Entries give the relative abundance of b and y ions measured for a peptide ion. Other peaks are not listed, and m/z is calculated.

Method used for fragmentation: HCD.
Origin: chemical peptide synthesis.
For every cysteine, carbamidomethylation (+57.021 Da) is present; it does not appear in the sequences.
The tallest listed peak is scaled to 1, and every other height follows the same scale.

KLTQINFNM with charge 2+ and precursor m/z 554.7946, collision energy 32
mz:150.0583 | intensity:0.902 | ion:y1; mz:242.1863 | intensity:0.185 | ion:b2; mz:264.1013 | intensity:0.589 | ion:y2; mz:343.2340 | intensity:0.170 | ion:b3; mz:349.7134 | intensity:0.099 | ion:b6 2+; mz:411.1697 | intensity:0.097 | ion:y3; mz:423.2476 | intensity:0.171 | ion:b7 2+; mz:471.2926 | intensity:0.435 | ion:b4;
mz:584.3766 | intensity:0.718 | ion:b5; mz:698.4196 | intensity:1.000 | ion:b6; mz:845.4880 | intensity:0.490 | ion:b7; mz:959.5309 | intensity:0.315 | ion:b8

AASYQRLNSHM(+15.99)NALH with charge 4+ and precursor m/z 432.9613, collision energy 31
mz:143.0815 | intensity:0.171 | ion:b2; mz:156.0768 | intensity:1.000 | ion:y1; mz:230.1135 | intensity:0.016 | ion:b3; mz:269.1608 | intensity:0.049 | ion:y2; mz:340.1979 | intensity:0.018 | ion:y3; mz:369.6712 | intensity:0.030 | ion:y6 2+; mz:413.1872 | intensity:0.014 | ion:y7 2+; mz:446.2228 | intensity:0.037 | ion:y11 3+;
mz:454.2408 | intensity:0.051 | ion:y4; mz:470.2087 | intensity:0.006 | ion:y8 2+; mz:500.5772 | intensity:0.069 | ion:y12 3+; mz:526.7507 | intensity:0.007 | ion:y9 2+; mz:529.5880 | intensity:0.308 | ion:y13 3+; mz:553.2670 | intensity:0.104 | ion:y14 3+; mz:564.7809 | intensity:0.007 | ion:b10 2+; mz:601.2762 | intensity:0.058 | ion:y5;
mz:604.8013 | intensity:0.015 | ion:y10 2+; mz:668.8306 | intensity:0.039 | ion:y11 2+; mz:695.3201 | intensity:0.057 | ion:b12 2+; mz:738.3351 | intensity:0.015 | ion:y6; mz:750.3622 | intensity:0.022 | ion:y12 2+; mz:793.8782 | intensity:0.021 | ion:y13 2+

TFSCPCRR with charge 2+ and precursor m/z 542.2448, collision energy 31
mz:175.1190 | intensity:1.000 | ion:y1; mz:249.1234 | intensity:0.900 | ion:b2; mz:294.6554 | intensity:0.166 | ion:y4 2+; mz:336.1554 | intensity:0.152 | ion:b3; mz:418.1867 | intensity:0.495 | ion:y6 2+; mz:491.7209 | intensity:0.439 | ion:y7 2+; mz:588.3035 | intensity:0.138 | ion:y4; mz:835.3661 | intensity:0.171 | ion:y6;
mz:909.3705 | intensity:0.406 | ion:b7

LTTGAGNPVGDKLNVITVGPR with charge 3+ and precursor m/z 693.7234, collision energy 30
mz:175.1190 | intensity:0.073 | ion:y1; mz:215.1390 | intensity:0.436 | ion:b2; mz:272.1717 | intensity:0.055 | ion:y2; mz:321.7003 | intensity:0.029 | ion:y6 2+; mz:329.1932 | intensity:0.172 | ion:y3; mz:373.2082 | intensity:0.017 | ion:b4; mz:428.2560 | intensity:0.093 | ion:y8 2+; mz:428.2616 | intensity:0.093 | ion:y4;
mz:444.2453 | intensity:0.047 | ion:b5; mz:529.3093 | intensity:0.347 | ion:y5; mz:548.8455 | intensity:0.043 | ion:y10 2+; mz:606.3589 | intensity:0.040 | ion:y11 2+; mz:615.3097 | intensity:0.056 | ion:b7; mz:634.8697 | intensity:0.161 | ion:y12 2+; mz:642.3933 | intensity:0.327 | ion:y6; mz:684.4039 | intensity:0.041 | ion:y13 2+;
mz:732.9303 | intensity:1.000 | ion:y14 2+; mz:741.4617 | intensity:0.104 | ion:y7; mz:789.9517 | intensity:0.130 | ion:y15 2+; mz:818.4625 | intensity:0.380 | ion:y16 2+; mz:853.9810 | intensity:0.121 | ion:y17 2+; mz:855.5047 | intensity:0.462 | ion:y8; mz:882.4918 | intensity:0.471 | ion:y18 2+; mz:933.0156 | intensity:0.823 | ion:y19 2+;
mz:968.5887 | intensity:0.139 | ion:y9; mz:983.5394 | intensity:0.206 | ion:y20 2+; mz:1096.6837 | intensity:0.043 | ion:y10; mz:1268.7321 | intensity:0.141 | ion:y12; mz:1464.8533 | intensity:0.050 | ion:y14

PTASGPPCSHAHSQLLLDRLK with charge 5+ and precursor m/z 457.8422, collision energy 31
mz:147.1128 | intensity:0.136 | ion:y1; mz:199.1077 | intensity:0.125 | ion:b2; mz:208.6526 | intensity:0.033 | ion:y3 2+; mz:270.1448 | intensity:0.062 | ion:b3; mz:322.7081 | intensity:0.039 | ion:y5 2+; mz:379.2502 | intensity:0.057 | ion:y6 2+; mz:414.1983 | intensity:0.689 | ion:b5; mz:416.2980 | intensity:0.102 | ion:y3;
mz:431.9261 | intensity:0.030 | ion:y11 3+; mz:435.7922 | intensity:0.054 | ion:y7 2+; mz:506.6231 | intensity:0.047 | ion:y13 3+; mz:510.2369 | intensity:0.128 | ion:b15 3+; mz:511.2511 | intensity:0.073 | ion:b6; mz:531.3250 | intensity:0.197 | ion:y4; mz:543.3375 | intensity:0.055 | ion:y9 2+; mz:559.9666 | intensity:0.188 | ion:y14 3+;
mz:592.3176 | intensity:1.000 | ion:y15 3+; mz:611.8669 | intensity:0.061 | ion:y10 2+; mz:624.6685 | intensity:0.147 | ion:y16 3+; mz:644.4090 | intensity:0.423 | ion:y5; mz:647.3855 | intensity:0.108 | ion:y11 2+; mz:672.6863 | intensity:0.040 | ion:y18 3+; mz:715.9150 | intensity:0.090 | ion:y12 2+; mz:757.4930 | intensity:0.360 | ion:y6;
mz:759.4310 | intensity:0.225 | ion:y13 2+; mz:839.4463 | intensity:0.258 | ion:y14 2+; mz:870.5771 | intensity:0.171 | ion:y7; mz:887.9727 | intensity:0.132 | ion:y15 2+; mz:998.6357 | intensity:0.035 | ion:y8; mz:1085.6677 | intensity:0.081 | ion:y9

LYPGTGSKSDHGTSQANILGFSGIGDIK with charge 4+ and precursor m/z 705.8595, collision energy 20
mz:147.1128 | intensity:0.023 | ion:y1; mz:260.1969 | intensity:0.051 | ion:y2; mz:277.1547 | intensity:0.178 | ion:b2; mz:345.1951 | intensity:0.018 | ion:y7 2+; mz:375.2238 | intensity:0.015 | ion:y3; mz:418.7292 | intensity:0.059 | ion:y8 2+; mz:432.2453 | intensity:0.051 | ion:y4; mz:447.2400 | intensity:0.022 | ion:y9 2+;
mz:503.7820 | intensity:0.146 | ion:y10 2+; mz:532.2766 | intensity:0.013 | ion:b5; mz:545.3293 | intensity:0.026 | ion:y5; mz:560.3240 | intensity:0.016 | ion:y11 2+; mz:567.9324 | intensity:0.228 | ion:b17 3+; mz:600.7858 | intensity:0.010 | ion:b12 2+; mz:602.3508 | intensity:0.215 | ion:y6; mz:605.6271 | intensity:0.224 | ion:b18 3+;
mz:643.3218 | intensity:0.072 | ion:b19 3+; mz:643.9937 | intensity:0.027 | ion:y19 3+; mz:651.3097 | intensity:0.012 | ion:b13 2+; mz:662.3290 | intensity:0.071 | ion:b20 3+; mz:676.3301 | intensity:0.012 | ion:b7; mz:689.3828 | intensity:0.230 | ion:y7; mz:711.3517 | intensity:0.030 | ion:b21 3+; mz:740.3624 | intensity:0.027 | ion:b22 3+;
mz:758.8550 | intensity:0.018 | ion:b15 2+; mz:759.3696 | intensity:0.023 | ion:b23 3+; mz:794.3735 | intensity:0.135 | ion:b16 2+; mz:816.4102 | intensity:0.032 | ion:y25 3+; mz:836.4512 | intensity:0.148 | ion:y8; mz:848.7612 | intensity:0.121 | ion:y26 3+; mz:851.3950 | intensity:0.905 | ion:b17 2+; mz:854.4138 | intensity:0.018 | ion:b26 3+;
mz:891.4570 | intensity:0.013 | ion:b9; mz:893.4727 | intensity:1.000 | ion:y9; mz:907.9370 | intensity:0.785 | ion:b18 2+; mz:964.4791 | intensity:0.110 | ion:b19 2+; mz:965.4869 | intensity:0.049 | ion:y19 2+; mz:992.9898 | intensity:0.190 | ion:b20 2+; mz:1006.5568 | intensity:0.275 | ion:y10; mz:1066.5240 | intensity:0.027 | ion:b21 2+;
mz:1119.6409 | intensity:0.028 | ion:y11; mz:1138.5508 | intensity:0.032 | ion:b23 2+; mz:1143.5430 | intensity:0.011 | ion:b11; mz:1200.5643 | intensity:0.025 | ion:b12